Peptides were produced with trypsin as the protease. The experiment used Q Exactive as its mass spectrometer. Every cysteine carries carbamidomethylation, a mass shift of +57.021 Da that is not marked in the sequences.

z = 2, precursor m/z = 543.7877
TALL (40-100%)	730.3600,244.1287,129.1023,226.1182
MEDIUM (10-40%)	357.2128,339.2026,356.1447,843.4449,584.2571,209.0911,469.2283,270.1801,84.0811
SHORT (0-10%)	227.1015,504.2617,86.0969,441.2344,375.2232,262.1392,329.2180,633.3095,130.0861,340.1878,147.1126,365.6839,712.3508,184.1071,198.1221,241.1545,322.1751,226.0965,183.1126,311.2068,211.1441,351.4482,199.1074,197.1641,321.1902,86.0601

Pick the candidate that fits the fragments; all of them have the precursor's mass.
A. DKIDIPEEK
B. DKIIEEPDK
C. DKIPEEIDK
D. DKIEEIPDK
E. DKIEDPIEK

The answer is C.

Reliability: near certain, 99%
Assigned peaks: Imm-K-NH3 at 84.0811, Imm-L/I at 86.0969, y1-H2O at 129.1023, y1-NH3 at 130.0861, y1 at 147.1126, internal IP at 211.1441, b2-H2O at 226.1182, b2-NH3 at 227.1015, b2 at 244.1287, y2 at 262.1392, a3 at 329.2180, b3-H2O at 339.2026, b3-NH3 at 340.1878, internal PEE at 356.1447, b3 at 357.2128, y6++ at 365.6839, y3 at 375.2232, internal IPEE at 469.2283, y4 at 504.2617, internal PEEID at 584.2571, y5 at 633.3095, b6 at 712.3508, y6 at 730.3600, y7 at 843.4449